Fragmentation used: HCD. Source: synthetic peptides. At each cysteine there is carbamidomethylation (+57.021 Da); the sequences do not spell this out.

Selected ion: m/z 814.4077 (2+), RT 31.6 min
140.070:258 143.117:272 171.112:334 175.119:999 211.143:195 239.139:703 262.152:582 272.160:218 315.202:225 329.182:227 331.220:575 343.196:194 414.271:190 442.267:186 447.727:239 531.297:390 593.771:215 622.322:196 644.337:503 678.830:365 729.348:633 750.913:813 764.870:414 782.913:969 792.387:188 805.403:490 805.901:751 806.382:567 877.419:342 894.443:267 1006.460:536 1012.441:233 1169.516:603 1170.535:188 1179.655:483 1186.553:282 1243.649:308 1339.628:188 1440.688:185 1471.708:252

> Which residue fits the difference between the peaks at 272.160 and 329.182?
The gap amounts to 57.022; the matching residue is glycine (G) at residue mass 57.021.

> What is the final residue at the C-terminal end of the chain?
Arginine, i.e. R.

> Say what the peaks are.
y1	175.119
y2	331.220
y4	531.297
y7	894.443
y7++	447.727
y9	1186.553
y9++	593.771
y11++	678.830
y12++	729.348
y13++	764.870
b2	171.112
b3	272.160
b4	329.182
b5	442.267
b8	805.403
y6-NH3	806.382
y7-NH3	877.419
y8-NH3	1006.460
y9-NH3	1169.516
y11-NH3	1339.628
y12-NH3	1440.688
a2	143.117
a5	414.271
precursor-NH3++	805.901
internal ATGL	343.196

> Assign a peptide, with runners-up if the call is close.
VATGLYEAYEAERR, 0.99

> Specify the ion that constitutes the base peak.
The signal at m/z 175.119 corresponds to y1, namely the last residue (R), charge 1+.

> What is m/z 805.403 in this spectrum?
m/z 805.403 is assigned as b8, that is, the first 8 residues (VATGLYEA), charge 1+.

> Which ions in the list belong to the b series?
b2, b3, b4, b5 and b8.

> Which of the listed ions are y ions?
y1, y2, y4, y7, y9, y11, y12 and y13.